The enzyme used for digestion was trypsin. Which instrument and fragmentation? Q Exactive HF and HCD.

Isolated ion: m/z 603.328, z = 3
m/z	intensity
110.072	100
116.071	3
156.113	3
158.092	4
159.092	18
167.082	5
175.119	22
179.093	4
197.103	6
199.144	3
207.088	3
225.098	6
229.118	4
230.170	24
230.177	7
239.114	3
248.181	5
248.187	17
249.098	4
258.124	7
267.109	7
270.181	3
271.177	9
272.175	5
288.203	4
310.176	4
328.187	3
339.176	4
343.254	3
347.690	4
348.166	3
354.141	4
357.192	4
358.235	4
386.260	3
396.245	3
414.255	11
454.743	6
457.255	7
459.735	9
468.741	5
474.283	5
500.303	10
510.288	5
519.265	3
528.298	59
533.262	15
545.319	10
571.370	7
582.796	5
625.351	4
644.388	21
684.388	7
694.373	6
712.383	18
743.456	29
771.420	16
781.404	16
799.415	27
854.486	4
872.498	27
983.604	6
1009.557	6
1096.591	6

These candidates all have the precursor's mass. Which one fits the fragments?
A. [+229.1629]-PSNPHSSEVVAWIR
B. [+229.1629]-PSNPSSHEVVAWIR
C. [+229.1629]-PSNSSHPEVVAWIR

The peptide is [+229.1629]-PSNPSSHEVVAWIR (B).

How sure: very high
Peak identities: imm H = 110.072; b3 = 528.298; y6 = 743.456; b6 = 799.415; y7 = 872.498; intact tag = 230.170; y1 = 175.119; y5 = 644.388; imm W = 159.092; b5 = 712.383; a6 = 771.420; b6-H2O = 781.404; b8++ = 533.262; b2 = 414.255; a3 = 500.303; y4 = 545.319; y2-NH3 = 271.177; b7-H2O++ = 459.735; a5 = 684.388; int. AW = 258.124; int. HE = 267.109; y3-NH3 = 457.255; int. SH = 225.098; b5-H2O = 694.373; y9 = 1096.591; int. SH-CO = 197.103; y8 = 1009.557; b9++ = 582.796; b3-H2O = 510.288; y3 = 474.283; b7++ = 468.741; int. HE-H2O = 249.098; b4 = 625.351; int. VAW = 357.192; y7-H2O = 854.486; int. EVV-H2O = 310.176; y1-NH3 = 158.092; int. EV = 229.118; int. SHE = 354.141; y2 = 288.203; a2 = 386.260; int. SH-H2O = 207.088; int. VV = 199.144; int. VVA = 270.181; int. HE-CO = 239.114; b2-H2O = 396.245; int. EVV = 328.187